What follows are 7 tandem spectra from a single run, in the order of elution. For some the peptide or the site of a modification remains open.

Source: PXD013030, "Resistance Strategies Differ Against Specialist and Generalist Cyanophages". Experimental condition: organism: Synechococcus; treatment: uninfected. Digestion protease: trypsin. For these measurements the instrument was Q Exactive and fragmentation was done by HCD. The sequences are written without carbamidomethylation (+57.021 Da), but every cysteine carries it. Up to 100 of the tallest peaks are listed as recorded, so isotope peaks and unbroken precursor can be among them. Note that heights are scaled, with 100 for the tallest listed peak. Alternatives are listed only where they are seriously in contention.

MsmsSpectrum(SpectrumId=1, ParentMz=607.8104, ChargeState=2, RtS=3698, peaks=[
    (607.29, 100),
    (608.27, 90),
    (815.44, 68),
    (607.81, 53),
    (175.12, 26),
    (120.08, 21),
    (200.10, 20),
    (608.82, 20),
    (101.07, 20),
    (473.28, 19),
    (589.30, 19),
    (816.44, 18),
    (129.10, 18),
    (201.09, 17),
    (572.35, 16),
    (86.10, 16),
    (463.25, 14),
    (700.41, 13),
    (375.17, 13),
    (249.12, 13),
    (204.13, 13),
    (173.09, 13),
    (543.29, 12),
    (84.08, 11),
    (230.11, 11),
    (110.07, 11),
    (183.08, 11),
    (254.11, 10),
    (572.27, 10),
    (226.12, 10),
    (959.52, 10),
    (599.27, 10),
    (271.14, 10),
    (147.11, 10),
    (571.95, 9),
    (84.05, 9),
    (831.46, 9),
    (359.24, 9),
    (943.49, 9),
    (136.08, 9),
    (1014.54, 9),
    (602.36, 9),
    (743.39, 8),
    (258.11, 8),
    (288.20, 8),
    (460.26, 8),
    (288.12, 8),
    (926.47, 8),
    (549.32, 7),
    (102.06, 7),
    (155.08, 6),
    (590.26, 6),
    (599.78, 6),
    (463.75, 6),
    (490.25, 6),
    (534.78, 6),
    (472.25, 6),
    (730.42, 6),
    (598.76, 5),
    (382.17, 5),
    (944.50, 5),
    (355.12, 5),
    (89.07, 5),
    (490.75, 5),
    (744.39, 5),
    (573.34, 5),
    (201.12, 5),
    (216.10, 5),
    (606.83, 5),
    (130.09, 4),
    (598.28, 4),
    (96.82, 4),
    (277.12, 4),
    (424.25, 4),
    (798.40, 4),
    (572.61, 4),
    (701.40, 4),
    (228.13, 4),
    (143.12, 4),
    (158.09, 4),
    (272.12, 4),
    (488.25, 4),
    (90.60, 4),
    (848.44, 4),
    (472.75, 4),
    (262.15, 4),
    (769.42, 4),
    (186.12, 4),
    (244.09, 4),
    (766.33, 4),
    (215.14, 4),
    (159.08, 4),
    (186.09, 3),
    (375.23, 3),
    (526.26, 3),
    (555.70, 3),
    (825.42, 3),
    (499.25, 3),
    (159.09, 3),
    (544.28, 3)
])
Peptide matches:
1. EAAQN[+0.9840]QVNALR, more likely than not
2. EAAQNQ[+0.9840]VNALR, less likely
Too few site-determining ions to place the modification firmly.
Fragment annotation (top candidate): y1 175.12, y2 288.20, y3 359.24, y4 473.28, y5 572.35, y6 700.41, y7 815.44, y8 943.49, y8^2 472.25, y9 1014.54, y10^2 543.29, b2 201.09, b3 272.12, y1-NH3 158.09, y8-NH3 926.47, y9-NH3^2 499.25, y10-NH3^2 534.78, b2-H2O 183.08, b3-H2O 254.11, b4-H2O 382.17, a1 102.06, a2 173.09, p^2 607.81, int(AAQ) 271.14, imm. E-H2O 84.05, imm. L/I 86.10, imm. Q 101.07, y5+i 573.34, y7+i 816.44, y8+i 944.50

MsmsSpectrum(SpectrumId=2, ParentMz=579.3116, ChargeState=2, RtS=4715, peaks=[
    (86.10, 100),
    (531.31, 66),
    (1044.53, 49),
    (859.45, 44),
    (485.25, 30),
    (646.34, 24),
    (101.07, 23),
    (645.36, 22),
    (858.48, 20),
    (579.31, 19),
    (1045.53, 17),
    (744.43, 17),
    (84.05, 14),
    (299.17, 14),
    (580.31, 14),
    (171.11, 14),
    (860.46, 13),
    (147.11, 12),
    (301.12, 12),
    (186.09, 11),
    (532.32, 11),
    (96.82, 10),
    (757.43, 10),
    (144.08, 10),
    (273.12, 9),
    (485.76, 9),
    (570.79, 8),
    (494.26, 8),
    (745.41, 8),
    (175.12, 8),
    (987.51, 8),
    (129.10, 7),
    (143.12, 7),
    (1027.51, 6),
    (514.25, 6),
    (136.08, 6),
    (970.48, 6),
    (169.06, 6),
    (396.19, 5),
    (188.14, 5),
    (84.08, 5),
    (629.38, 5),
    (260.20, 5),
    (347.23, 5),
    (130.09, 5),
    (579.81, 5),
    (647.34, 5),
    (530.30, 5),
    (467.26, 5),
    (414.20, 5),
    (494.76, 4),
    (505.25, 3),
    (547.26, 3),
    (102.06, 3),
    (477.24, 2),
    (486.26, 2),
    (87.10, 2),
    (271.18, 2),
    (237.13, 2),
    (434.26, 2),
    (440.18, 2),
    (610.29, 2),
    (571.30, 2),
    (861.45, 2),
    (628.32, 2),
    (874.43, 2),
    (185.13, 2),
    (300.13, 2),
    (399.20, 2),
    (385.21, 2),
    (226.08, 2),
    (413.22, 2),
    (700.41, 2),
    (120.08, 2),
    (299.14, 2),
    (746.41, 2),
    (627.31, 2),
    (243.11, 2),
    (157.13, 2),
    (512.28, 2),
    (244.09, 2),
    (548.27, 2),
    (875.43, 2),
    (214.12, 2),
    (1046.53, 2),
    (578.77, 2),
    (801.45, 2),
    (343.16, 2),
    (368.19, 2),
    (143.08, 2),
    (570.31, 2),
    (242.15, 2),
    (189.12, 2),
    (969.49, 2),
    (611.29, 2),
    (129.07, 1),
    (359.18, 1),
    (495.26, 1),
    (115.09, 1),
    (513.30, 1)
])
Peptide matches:
1. IGQN[+0.9840]VNPSSIK, about even
2. IGQNVN[+0.9840]PSSIK, about even
Too few site-determining ions to place the modification firmly.
Fragment annotation (top candidate): y1 147.11, y2 260.20, y3 347.23, y4 434.26, y5 531.31, y6 645.36, y7 744.43, y8 859.45, y9 987.51, y9^2 494.26, y10 1044.53, b2 171.11, b3 299.17, b4 414.20, b6 627.31, y1-H2O 129.10, y1-NH3 130.09, y5-H2O 513.30, y6-NH3 628.32, y9-H2O 969.49, y9-NH3 970.48, y9-H2O^2 485.25, y10-NH3 1027.51, y10-NH3^2 514.25, b4-H2O 396.19, b6-NH3 610.29, a2 143.12, a3 271.18, p-H2O^2 570.31, p-NH3^2 570.79, p^2 579.31, int(GQ) 186.09, int(VN) 214.12, int(QN[+0.9840]) 244.09, int(GQN[+0.9840]) 301.12, int(QN[+0.9840]V) 343.16, imm. Q-NH3 84.05, imm. K-NH3 84.08, imm. L/I 86.10, imm. Q 101.07, imm. L/I+i 87.10, y9-H2O^2+i 485.76, y9-H2O^2+2i 486.26, y9^2+i 494.76, y9^2+2i 495.26, y5+i 532.32, p-NH3^2+i 571.30, p^2+i 579.81, b6-NH3+i 611.29, y8+i 860.46, y10+i 1045.53, y10+2i 1046.53

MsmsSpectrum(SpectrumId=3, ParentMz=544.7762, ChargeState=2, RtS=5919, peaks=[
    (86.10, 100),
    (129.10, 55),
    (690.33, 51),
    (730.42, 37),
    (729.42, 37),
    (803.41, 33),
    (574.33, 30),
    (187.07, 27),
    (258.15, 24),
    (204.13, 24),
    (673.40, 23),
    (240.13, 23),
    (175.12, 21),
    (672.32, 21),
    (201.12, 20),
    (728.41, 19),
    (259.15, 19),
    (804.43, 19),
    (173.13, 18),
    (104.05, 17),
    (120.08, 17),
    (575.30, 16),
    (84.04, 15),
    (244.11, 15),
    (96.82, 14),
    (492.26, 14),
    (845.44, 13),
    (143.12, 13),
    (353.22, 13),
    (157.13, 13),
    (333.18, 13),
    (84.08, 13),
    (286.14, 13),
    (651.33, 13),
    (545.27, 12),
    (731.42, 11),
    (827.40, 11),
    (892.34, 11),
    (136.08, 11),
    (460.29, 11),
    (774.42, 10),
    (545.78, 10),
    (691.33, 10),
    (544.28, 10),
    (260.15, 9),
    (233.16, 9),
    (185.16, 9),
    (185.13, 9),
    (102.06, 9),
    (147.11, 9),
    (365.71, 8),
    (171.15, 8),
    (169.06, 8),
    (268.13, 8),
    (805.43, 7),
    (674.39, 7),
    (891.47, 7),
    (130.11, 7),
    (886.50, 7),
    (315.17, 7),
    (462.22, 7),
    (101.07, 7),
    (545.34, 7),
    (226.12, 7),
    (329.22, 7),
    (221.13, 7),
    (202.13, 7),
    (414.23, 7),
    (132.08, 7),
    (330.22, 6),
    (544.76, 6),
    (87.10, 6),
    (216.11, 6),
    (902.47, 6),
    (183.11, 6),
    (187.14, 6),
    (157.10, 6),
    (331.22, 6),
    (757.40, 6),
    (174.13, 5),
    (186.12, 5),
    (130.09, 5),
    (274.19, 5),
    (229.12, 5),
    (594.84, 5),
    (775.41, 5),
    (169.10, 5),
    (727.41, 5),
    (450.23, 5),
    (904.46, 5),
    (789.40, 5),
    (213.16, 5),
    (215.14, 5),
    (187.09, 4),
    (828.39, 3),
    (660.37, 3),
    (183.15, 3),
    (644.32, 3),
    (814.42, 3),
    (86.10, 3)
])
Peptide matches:
1. EGVIS[+27.9949]LEEGK, highly likely
PTMs: formylation on S5
Share of listed intensity explained: 38%
Bond coverage: 8 of 9
Fragment annotation: y1 147.11, y2 204.13, y3 333.18, y4 462.22, y5 575.30, y6 690.33, y7 803.41, b2 187.07, b3 286.14, y1-H2O 129.10, y1-NH3 130.09, y2-H2O 186.12, y3-H2O 315.17, y6-H2O 672.32, b2-H2O 169.06, b3-H2O 268.13, a1 102.06, a3 258.15, imm. E-H2O 84.04, imm. K-NH3 84.08, imm. L/I 86.10, imm. L/I+i 87.10, y1-H2O+i 130.11, y6+i 691.33

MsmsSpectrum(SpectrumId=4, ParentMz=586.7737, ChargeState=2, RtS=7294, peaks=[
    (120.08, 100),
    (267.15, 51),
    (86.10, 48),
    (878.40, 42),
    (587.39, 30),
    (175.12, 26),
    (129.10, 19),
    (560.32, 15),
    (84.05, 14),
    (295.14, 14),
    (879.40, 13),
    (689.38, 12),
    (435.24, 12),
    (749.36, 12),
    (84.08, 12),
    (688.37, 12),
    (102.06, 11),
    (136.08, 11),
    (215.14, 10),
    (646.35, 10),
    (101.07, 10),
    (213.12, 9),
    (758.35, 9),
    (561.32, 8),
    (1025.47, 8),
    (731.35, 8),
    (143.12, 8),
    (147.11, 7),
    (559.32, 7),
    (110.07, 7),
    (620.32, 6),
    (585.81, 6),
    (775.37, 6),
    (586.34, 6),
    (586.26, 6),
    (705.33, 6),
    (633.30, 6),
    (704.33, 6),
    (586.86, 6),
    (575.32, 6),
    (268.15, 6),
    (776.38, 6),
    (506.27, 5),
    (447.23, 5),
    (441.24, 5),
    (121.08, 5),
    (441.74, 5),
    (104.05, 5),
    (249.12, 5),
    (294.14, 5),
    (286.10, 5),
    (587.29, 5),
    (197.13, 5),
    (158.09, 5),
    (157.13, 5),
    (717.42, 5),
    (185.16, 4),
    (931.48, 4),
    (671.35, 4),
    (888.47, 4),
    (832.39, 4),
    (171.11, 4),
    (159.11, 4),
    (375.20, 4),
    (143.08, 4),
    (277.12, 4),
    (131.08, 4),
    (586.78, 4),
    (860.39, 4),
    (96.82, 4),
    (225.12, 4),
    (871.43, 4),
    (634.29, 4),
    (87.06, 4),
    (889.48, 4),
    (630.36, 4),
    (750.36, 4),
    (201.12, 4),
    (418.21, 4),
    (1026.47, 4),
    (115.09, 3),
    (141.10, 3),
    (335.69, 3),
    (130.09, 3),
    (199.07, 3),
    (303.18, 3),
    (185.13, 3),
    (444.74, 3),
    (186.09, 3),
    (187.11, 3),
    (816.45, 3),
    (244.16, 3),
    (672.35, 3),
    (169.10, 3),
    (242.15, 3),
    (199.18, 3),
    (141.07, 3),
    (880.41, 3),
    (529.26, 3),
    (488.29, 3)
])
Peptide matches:
1. FFET[+27.9949]NAPYR, highly likely
PTMs: formylation on T4
Share of listed intensity explained: 43%
Bond coverage: 7 of 8
Fragment annotation: y1 175.12, y3 435.24, y4 506.27, y5 620.32, y6 749.36, y7 878.40, y8 1025.47, b2 295.14, y1-NH3 158.09, y3-NH3 418.21, y6-H2O 731.35, y7-H2O 860.39, a2 267.15, imm. E-H2O 84.05, imm. N 87.06, imm. E 102.06, imm. F 120.08, imm. Y 136.08, imm. F+i 121.08, a2+i 268.15, y6+i 750.36, y7+i 879.40, y7+2i 880.41, y8+i 1026.47

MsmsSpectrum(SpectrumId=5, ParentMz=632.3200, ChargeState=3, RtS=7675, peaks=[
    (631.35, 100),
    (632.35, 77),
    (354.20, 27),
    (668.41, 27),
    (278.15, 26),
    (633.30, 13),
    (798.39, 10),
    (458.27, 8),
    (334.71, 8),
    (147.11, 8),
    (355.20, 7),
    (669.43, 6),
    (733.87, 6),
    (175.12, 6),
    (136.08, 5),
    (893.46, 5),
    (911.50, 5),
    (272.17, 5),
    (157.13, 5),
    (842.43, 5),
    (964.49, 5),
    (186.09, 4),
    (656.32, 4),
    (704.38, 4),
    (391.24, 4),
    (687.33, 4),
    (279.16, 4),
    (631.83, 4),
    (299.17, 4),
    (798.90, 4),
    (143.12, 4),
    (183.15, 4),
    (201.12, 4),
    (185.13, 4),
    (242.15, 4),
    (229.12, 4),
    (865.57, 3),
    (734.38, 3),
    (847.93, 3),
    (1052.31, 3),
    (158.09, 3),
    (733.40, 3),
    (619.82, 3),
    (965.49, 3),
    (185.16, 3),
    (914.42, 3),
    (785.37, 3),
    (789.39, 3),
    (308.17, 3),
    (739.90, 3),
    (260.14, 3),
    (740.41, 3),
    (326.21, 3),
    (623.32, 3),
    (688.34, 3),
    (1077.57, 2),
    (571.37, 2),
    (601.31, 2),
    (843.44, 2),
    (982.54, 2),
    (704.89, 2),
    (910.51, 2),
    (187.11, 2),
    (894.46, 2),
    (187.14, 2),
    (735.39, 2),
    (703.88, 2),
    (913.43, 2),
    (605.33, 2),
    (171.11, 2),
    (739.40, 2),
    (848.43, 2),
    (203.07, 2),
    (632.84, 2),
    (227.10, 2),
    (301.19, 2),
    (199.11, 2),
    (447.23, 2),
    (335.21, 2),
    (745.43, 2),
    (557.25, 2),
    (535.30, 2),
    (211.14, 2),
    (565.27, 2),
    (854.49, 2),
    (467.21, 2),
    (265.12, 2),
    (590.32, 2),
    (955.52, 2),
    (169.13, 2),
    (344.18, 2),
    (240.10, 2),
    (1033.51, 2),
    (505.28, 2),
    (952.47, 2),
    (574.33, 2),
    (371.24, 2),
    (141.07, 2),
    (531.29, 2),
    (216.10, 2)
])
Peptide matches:
1. IQAEDVEQAGGQ[+0.9840]PISVPR, highly likely
PTMs: deamidation on Q12
Share of listed intensity explained: 15%
Bond coverage: 10 of 17
Fragment annotation: y1 175.12, y2 272.17, y3 371.24, y4 458.27, y6 668.41, y6^2 334.71, y9 911.50, y10 982.54, b2 242.15, b6 656.32, b7 785.37, b8 913.43, y1-NH3 158.09, int(AGG) 186.09, y6^2+i 335.21

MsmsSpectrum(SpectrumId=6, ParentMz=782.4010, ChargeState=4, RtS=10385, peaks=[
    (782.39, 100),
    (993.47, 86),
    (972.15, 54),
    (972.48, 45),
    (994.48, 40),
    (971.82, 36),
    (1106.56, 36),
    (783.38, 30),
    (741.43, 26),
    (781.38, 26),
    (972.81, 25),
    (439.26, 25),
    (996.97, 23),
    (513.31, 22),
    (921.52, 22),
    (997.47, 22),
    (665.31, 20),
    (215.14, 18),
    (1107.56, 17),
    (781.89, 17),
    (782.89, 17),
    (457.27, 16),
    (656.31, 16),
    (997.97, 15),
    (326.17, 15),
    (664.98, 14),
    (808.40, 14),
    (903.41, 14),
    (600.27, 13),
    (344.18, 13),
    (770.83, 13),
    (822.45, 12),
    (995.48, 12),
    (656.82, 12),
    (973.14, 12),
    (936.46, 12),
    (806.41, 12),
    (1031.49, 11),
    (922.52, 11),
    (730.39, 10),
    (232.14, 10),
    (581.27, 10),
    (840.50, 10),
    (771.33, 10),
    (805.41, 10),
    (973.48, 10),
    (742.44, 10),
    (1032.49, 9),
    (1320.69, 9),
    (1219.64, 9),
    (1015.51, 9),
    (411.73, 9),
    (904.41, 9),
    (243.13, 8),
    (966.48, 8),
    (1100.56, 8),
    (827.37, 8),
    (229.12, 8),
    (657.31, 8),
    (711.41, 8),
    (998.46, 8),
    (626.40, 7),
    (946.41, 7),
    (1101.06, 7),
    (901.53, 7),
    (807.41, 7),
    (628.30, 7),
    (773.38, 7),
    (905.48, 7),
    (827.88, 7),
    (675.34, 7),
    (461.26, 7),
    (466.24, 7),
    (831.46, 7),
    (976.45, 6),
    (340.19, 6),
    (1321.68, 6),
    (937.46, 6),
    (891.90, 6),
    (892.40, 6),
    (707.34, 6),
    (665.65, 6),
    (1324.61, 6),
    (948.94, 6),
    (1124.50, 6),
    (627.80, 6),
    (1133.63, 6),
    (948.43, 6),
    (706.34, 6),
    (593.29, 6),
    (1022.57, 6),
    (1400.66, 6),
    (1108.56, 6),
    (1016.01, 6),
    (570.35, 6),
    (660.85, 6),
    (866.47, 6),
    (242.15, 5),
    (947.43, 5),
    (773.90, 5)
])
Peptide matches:
1. VLPELRPTGAVPLELPDHCPECGSNLVR via the M+1 peak, highly likely
PTMs: only the fixed ones
Share of listed intensity explained: 29%
Bond coverage: 9 of 27
Fragment annotation: y7 805.41, y9 1031.49, y13^2 770.83, y14^2 827.37, y15^2 891.90, y16^2 948.43, y17^2 996.97, y17^3 664.98, y26^3 971.82, b4 439.26, y17^3+i 665.31, y17^3+2i 665.65, y13^2+i 771.33, y7+i 806.41, y7+2i 807.41, y14^2+i 827.88, y15^2+i 892.40, y26^3+i 972.15, y26^3+2i 972.48, y26^3+3i 972.81, y17^2+i 997.47, y17^2+2i 997.97, y17^2+3i 998.46, y9+i 1032.49

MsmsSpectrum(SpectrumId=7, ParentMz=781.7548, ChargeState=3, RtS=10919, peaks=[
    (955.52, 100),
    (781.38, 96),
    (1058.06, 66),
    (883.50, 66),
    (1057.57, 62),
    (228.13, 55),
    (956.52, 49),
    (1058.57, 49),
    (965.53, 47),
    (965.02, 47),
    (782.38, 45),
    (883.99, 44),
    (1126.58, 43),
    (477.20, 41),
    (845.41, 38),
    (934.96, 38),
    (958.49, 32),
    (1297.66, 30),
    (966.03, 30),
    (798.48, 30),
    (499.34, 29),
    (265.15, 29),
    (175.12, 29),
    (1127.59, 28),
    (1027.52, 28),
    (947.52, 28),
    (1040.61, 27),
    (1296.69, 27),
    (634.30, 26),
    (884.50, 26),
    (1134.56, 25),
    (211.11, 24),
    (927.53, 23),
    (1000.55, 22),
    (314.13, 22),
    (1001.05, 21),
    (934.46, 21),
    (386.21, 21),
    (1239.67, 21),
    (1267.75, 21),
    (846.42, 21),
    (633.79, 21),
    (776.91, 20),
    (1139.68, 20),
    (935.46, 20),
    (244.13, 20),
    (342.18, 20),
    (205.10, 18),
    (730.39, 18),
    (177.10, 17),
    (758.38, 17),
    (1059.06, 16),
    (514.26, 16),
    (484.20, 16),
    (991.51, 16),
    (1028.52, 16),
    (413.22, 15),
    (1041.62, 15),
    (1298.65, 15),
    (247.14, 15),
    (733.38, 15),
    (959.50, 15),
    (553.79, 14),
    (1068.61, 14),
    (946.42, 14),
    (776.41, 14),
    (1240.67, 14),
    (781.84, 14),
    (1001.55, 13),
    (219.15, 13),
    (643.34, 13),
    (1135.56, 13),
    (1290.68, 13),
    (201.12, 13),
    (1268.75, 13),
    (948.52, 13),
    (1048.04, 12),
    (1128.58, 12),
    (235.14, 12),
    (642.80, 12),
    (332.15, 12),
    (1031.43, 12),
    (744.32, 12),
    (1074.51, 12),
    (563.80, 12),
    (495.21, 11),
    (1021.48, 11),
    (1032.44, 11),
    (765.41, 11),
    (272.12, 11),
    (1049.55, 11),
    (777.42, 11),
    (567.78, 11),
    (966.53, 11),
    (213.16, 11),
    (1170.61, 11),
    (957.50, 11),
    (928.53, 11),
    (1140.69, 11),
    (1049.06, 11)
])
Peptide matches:
1. VQNAYGAEQIQVLEGLEPVRK via the M+2 peak, almost certain
PTMs: none
Share of listed intensity explained: 36%
Bond coverage: 10 of 20
Fragment annotation: y4 499.34, y7 798.48, y8 927.53, y9 1040.61, y10 1139.68, y11 1267.75, y16^2 883.50, y17^2 965.02, y18^2 1000.55, y19^2 1057.57, b2 228.13, b3 342.18, b4 413.22, b10 1074.51, b2-NH3 211.11, y16^2+i 883.99, y16^2+2i 884.50, y8+i 928.53, y17^2+i 965.53, y17^2+2i 966.03, y17^2+3i 966.53, y18^2+i 1001.05, y18^2+2i 1001.55, y9+i 1041.62, y19^2+i 1058.06, y19^2+2i 1058.57, y19^2+3i 1059.06, y10+i 1140.69, y11+i 1268.75